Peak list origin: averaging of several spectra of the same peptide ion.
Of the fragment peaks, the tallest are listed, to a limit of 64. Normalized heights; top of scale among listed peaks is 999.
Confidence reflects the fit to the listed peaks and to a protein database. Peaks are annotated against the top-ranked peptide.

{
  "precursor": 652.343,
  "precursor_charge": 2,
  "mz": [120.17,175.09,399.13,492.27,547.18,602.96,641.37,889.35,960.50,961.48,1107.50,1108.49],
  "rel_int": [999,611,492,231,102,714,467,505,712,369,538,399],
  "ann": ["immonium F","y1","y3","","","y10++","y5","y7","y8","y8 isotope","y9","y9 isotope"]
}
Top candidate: VPFATFLEHSR (prob. 99%)
Molecular formula: C61H90N16O16
Matched intensity: 95%

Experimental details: Biological source: Zea mays. Fragmentation by HCD. Expect fragment mass errors of up to 0.5 m/z.